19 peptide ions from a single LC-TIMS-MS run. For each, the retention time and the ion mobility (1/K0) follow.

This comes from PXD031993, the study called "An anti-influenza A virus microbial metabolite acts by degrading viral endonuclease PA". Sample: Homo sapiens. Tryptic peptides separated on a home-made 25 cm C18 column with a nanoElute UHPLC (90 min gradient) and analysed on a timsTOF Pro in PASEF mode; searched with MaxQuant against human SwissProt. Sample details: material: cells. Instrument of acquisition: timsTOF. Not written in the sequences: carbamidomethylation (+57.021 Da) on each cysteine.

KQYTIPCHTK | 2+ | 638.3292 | 8.4 min | 0.936
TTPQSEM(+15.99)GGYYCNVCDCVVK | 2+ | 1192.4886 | 37.4 min | 1.226
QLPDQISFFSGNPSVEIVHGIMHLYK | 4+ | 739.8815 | 84.9 min | 0.972
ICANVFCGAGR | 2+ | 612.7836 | 35.0 min | 0.915
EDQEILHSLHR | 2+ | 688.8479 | 23.4 min | 1.011
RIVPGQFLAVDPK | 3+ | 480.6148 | 48.2 min | 0.830
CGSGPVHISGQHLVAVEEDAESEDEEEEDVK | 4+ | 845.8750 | 41.2 min | 1.065
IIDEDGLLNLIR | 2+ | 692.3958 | 80.5 min | 0.988
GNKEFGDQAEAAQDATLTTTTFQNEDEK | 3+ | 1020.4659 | 42.4 min | 1.037
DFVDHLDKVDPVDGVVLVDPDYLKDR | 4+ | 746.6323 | 75.2 min | 0.992
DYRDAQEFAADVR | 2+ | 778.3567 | 36.3 min | 1.037
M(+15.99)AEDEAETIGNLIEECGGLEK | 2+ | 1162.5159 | 72.7 min | 1.234
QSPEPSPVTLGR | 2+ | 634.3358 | 29.7 min | 0.932
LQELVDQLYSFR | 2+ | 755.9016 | 70.0 min | 1.045
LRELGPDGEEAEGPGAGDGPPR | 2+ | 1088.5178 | 26.3 min | 1.185
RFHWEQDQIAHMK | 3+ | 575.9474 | 27.3 min | 0.866
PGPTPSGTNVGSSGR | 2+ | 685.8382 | 10.8 min | 0.940
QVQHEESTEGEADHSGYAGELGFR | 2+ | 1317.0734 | 30.8 min | 1.306
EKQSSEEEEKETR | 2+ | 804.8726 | 5.9 min | 0.996